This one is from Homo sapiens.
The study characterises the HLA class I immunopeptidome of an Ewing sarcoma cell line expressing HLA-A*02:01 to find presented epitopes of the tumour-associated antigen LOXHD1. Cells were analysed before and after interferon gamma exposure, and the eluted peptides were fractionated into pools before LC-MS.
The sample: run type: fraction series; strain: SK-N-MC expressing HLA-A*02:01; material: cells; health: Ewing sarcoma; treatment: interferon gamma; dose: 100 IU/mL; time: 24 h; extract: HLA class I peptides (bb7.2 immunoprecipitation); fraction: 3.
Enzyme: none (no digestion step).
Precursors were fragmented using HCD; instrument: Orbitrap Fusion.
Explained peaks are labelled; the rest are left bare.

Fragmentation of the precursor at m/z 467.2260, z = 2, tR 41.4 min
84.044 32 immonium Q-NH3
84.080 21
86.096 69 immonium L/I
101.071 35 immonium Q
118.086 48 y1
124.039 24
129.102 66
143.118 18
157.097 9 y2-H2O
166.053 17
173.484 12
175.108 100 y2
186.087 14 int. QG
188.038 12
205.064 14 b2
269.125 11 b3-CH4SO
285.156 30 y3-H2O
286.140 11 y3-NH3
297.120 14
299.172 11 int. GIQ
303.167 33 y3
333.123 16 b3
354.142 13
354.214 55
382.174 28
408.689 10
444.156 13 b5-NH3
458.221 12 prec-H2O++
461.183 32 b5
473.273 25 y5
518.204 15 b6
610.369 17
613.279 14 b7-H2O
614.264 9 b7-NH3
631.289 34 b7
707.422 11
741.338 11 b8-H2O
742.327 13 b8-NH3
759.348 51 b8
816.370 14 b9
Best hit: GM[Oxidation]QGAGIQGV (99%)
Modified residues: oxidation on M2; Precursor mass error: -1.2 ppm; Share of listed intensity explained: 68%; Bonds covered: 7 of 9; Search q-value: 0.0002; Protein: Cleavage stimulation factor subunit 2 tau variant (CSTF2T, Q9H0L4); Position in protein: 527-536; Organism: Homo sapiens; Stretches of unproven order: G1-M2, G4-A5